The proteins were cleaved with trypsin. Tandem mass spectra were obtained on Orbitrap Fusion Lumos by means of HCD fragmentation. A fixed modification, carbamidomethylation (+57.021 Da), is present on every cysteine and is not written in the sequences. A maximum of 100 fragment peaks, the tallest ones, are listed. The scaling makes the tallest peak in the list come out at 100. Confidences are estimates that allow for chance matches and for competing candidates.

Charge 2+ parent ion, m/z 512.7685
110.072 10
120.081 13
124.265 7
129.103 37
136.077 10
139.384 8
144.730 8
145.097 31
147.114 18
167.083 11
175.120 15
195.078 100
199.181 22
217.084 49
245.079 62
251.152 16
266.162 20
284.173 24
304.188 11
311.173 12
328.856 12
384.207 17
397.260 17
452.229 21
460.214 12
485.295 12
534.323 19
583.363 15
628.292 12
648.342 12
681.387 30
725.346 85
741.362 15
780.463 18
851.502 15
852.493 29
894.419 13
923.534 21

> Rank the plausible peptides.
{"DEVFHIHK": "near certain"}

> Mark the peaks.
147.114 [y_1], 284.173 [y_2], 397.260 [y_3], 534.323 [y_4], 681.387 [y_5], 780.463 [y_6], 245.079 [b_2], 741.362 [b_6], 129.103 [y_1-H2O], 266.162 [y_2-H2O], 217.084 [a_2], 384.207 [int(VFH)], 110.072 [H immonium], 120.081 [F immonium]

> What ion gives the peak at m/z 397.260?
The ion y_3 accounts for m/z 397.260: the last 3 residues (IHK), charge 1+.

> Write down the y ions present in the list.
y1, y2, y3, y4, y5 and y6.